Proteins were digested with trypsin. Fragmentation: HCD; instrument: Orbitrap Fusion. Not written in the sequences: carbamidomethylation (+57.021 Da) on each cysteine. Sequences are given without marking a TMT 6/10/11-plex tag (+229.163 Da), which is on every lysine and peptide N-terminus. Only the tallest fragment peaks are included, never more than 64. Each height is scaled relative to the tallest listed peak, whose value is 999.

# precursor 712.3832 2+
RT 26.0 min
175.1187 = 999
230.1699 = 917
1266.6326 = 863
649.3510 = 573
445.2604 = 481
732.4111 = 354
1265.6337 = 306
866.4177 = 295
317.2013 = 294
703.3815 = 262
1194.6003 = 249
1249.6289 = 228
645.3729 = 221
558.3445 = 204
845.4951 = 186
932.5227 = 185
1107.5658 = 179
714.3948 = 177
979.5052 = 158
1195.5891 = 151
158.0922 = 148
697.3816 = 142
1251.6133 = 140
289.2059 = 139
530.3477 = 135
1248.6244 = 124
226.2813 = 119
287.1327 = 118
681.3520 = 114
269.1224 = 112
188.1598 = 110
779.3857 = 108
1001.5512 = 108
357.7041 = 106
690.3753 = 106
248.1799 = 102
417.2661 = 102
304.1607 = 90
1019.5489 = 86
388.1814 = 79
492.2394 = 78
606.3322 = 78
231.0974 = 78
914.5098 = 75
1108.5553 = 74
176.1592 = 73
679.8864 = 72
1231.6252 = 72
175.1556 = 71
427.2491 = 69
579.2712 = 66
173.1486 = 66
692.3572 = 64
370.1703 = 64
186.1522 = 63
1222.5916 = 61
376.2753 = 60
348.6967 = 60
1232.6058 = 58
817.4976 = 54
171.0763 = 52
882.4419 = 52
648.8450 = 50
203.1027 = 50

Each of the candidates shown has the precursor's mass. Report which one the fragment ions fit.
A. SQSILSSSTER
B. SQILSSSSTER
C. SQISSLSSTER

C fits best. The b and y ion matches total 14 for A, 14 for B and 18 for C.

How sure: 0.99
Annotation:
- 158.0922: y1-17
- 175.1187: y1
- 203.1027: internal TE-28
- 230.1699: cleaved tag
- 231.0974: internal TE
- 287.1327: y2-17
- 289.2059: a1
- 304.1607: y2
- 317.2013: b1
- 388.1814: y3-17
- 417.2661: a2
- 427.2491: b2-18
- 445.2604: b2
- 492.2394: y4
- 530.3477: a3
- 558.3445: b3
- 579.2712: y5
- 645.3729: b4
- 692.3572: y6
- 703.3815: precursor-18^2
- 714.3948: b5-18
- 732.4111: b5
- 779.3857: y7
- 817.4976: a6
- 845.4951: b6
- 866.4177: y8
- 914.5098: b7-18
- 932.5227: b7
- 979.5052: y9
- 1001.5512: b8-18
- 1019.5489: b8
- 1107.5658: y10
- 1231.6252: b10-18
- 1232.6058: b10-17
- 1249.6289: b10